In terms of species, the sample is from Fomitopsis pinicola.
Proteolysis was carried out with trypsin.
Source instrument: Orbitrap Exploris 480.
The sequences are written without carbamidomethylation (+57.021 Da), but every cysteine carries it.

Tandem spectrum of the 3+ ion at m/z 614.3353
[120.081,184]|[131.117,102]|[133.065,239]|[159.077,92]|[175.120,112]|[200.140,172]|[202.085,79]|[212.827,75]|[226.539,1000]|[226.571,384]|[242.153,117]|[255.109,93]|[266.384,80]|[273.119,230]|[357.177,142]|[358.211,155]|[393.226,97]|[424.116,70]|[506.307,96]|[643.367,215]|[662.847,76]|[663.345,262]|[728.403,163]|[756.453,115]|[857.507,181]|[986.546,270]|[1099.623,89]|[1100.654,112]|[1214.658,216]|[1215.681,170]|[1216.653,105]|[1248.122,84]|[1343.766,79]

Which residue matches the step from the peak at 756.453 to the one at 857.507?
Observed 101.054, residue mass 101.048, matched to threonine (T).

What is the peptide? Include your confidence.
ASNILQDIETLHLFAR
Match probability: 99%

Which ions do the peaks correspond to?
ion	m/z
y1	175.120
y3	393.226
y4	506.307
y5	643.367
y6	756.453
y7	857.507
y8	986.546
y9	1099.623
y10	1214.658
y12^2	728.403
b2	159.077
b3	273.119
y11-H2O^2	662.847
y11-NH3^2	663.345
b3-H2O	255.109
int(SN)	202.085
int(LQ)	242.153
int(LQD)	357.177
imm F	120.081

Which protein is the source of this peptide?
Coatomer subunit delta (DAEQUDRAFT_461391, A0A165TCW8, Daedalea quercina), residues 73 to 88 (not unique: other genes encoding it, 1).

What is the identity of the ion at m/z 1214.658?
m/z 1214.658 is y10: the last 10 residues (DIETLHLFAR), charge 1+.